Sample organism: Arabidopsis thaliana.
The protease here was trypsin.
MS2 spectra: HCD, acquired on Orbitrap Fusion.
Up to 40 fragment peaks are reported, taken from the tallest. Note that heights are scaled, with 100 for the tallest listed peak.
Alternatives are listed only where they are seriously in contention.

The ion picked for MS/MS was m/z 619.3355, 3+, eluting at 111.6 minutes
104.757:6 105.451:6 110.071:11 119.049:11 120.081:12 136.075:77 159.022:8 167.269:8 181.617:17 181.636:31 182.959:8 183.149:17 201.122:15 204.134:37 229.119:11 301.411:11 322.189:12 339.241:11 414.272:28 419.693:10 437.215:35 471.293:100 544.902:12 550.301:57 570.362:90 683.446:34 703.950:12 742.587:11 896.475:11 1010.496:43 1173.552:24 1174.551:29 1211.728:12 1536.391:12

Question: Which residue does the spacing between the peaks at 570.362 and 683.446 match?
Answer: They sit 113.084 apart, and that matches leucine or isoleucine (L/I) (residue mass 113.084).

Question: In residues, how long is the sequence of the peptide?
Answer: A total of 17 residues.

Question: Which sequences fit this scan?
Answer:
1. DLAHLPFTDYLVGPIGK (confident, 99%)

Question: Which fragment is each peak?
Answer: 204.134 is y2, 414.272 is y4, 471.293 is y5, 570.362 is y6, 683.446 is y7, 229.119 is b2, 437.215 is b4, 550.301 is b5, 1010.496 is b9, 1173.552 is b10, 201.122 is a2, 322.189 is internal LAH, 110.071 is H immonium, 120.081 is F immonium, 136.075 is Y immonium, 1174.551 is b10 13C

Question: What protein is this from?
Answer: Glutathione S-transferase F9 (GSTF9, O80852), residues 165 to 181.

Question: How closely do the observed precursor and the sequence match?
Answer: With a calculated m/z of 619.3366, the error comes to -1.8 ppm.

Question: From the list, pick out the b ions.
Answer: b2, b4, b5, b9 and b10.

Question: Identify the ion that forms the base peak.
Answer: The peak at m/z 471.293 belongs to y5, i.e. the last 5 residues (GPIGK), charge 1+.